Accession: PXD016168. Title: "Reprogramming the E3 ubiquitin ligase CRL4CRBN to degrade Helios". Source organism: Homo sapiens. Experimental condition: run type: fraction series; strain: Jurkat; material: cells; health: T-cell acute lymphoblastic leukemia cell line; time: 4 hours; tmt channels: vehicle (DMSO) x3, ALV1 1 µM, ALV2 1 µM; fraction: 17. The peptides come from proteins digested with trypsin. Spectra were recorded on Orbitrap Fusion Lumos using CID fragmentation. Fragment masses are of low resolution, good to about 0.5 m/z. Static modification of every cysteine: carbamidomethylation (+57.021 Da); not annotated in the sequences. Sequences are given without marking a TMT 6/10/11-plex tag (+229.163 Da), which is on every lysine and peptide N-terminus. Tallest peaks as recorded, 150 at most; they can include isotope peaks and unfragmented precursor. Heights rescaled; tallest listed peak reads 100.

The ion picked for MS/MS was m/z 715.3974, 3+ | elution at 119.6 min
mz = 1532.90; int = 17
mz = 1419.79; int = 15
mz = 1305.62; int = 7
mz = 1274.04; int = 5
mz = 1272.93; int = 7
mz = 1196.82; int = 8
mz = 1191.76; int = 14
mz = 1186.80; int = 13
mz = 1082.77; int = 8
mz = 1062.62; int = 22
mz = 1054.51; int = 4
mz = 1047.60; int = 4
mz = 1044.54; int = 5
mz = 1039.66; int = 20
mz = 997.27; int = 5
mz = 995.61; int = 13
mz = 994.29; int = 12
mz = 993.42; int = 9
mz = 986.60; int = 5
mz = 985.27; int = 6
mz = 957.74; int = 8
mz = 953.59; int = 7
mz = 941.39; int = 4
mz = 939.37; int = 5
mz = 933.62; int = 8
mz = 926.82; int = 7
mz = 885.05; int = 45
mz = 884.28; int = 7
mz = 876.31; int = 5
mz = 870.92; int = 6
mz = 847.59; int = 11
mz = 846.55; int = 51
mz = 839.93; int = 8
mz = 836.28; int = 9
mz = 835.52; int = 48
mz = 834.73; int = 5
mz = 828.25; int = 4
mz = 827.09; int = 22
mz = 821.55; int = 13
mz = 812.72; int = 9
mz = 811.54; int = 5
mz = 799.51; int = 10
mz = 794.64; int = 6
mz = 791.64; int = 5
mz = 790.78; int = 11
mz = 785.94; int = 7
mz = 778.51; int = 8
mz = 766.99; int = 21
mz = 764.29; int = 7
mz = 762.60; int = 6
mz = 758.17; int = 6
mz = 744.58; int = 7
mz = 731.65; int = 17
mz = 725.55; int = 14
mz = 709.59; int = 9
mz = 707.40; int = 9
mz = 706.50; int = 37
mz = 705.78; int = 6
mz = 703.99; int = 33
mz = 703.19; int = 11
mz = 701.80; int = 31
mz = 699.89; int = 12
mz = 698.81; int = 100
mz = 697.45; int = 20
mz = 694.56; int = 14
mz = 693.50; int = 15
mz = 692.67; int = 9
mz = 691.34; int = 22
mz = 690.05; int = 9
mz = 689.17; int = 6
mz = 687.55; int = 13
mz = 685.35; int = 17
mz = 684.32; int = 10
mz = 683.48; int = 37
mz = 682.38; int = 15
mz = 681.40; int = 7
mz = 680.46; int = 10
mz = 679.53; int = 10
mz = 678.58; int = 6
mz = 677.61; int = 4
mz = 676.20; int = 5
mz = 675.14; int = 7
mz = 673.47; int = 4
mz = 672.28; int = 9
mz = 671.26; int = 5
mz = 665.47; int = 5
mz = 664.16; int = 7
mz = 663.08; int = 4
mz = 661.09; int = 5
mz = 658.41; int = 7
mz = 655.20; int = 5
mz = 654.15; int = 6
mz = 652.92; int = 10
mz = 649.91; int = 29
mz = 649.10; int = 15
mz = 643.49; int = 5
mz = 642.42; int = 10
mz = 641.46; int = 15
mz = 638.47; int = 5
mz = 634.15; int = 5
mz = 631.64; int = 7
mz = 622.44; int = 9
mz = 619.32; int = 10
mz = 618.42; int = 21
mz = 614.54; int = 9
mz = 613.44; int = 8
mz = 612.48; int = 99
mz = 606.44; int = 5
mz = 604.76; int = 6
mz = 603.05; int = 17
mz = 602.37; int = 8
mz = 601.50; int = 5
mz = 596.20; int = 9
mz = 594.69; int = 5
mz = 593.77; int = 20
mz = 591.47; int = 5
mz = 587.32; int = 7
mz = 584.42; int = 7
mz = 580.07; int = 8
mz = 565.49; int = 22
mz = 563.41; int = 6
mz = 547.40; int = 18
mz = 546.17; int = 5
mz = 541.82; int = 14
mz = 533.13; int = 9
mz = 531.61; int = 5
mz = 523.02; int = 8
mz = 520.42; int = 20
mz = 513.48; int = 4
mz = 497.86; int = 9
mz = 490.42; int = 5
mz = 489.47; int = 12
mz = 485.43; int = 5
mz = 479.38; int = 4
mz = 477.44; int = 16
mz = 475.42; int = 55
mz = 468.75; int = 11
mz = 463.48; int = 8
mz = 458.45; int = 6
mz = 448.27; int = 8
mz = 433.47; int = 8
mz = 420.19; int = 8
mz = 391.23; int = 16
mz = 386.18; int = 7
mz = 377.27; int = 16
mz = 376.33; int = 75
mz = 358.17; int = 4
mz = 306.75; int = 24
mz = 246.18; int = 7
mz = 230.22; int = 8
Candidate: FAVALDSEQ[Deamidated]NNIHVK
How sure: 95%
Runners-up: n/a
Chemical formula: C90[13C]8H156N22[15N]2O29
Explained intensity: 35%
Bond coverage: 13 of 14
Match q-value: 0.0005
Protein: Transcription elongation factor SPT5 (SUPT5H, O00267)
Position in protein: 583-597
Protein's organism: Homo sapiens
Observed mass: 2143.170 Da
Explained peaks: y3(2+) 306.75; y1 376.33; b2 448.27; y2 475.42; y6(2+) 477.44; b8-18(2+) 523.02; y7(2+) 541.82; b3 547.40; y8(2+) 606.44; y3 612.48; y3 iso1 613.44; b4 618.42; b4 iso1 619.32; y9(2+) 649.91; precursor-18(3+) 709.59; y4 725.55; b5 731.65; b12(2+) 766.99; y12(2+) 799.51; y5-18 821.55; b13(2+) 835.52; b6 846.55; b6 iso1 847.59; b7 933.62; y6 953.59; b8 1062.62; y7 1082.77; b9 1191.76; b10 1305.62; b11 1419.79; b12 1532.90